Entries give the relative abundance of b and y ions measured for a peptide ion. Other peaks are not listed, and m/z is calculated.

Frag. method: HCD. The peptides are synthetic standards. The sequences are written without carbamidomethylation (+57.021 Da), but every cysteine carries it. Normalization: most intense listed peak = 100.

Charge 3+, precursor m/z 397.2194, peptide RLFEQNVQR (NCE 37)
<175.119, 73> "y1"
<270.192, 87> "b2"
<303.178, 87> "y2"
<402.246, 56> "y3"
<417.261, 100> "b3"
<516.289, 57> "y4"
<546.303, 76> "b4"
<644.347, 8> "y5"
<674.362, 23> "b5"
<788.405, 13> "b6"

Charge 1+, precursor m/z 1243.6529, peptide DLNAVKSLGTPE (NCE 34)
<229.118, 7> "b2"
<245.113, 9> "y2"
<343.161, 48> "b3"
<414.198, 100> "b4"
<513.267, 27> "b5"
<641.362, 3> "b6"
<728.394, 22> "b7"
<731.393, 12> "y7"
<830.462, 2> "y8"
<841.478, 7> "b8"
<898.499, 3> "b9"
<999.547, 6> "b10"

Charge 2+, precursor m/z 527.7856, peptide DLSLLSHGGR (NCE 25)
<175.119, 2> "y1"
<229.118, 29> "b2"
<232.140, 2> "y2"
<257.130, 2> "y5²⁺"
<289.162, 18> "y3"
<313.672, 8> "y6²⁺"
<316.150, 35> "b3"
<370.214, 21> "y7²⁺"
<412.219, 5> "b8²⁺"
<413.730, 94> "y8²⁺"
<426.221, 26> "y4"
<429.234, 24> "b4"
<470.272, 28> "y9²⁺"
<513.253, 100> "y5"
<542.318, 12> "b5"
<626.337, 73> "y6"
<629.350, 5> "b6"
<739.421, 23> "y7"
<766.409, 4> "b7"
<823.431, 2> "b8"
<826.453, 53> "y8"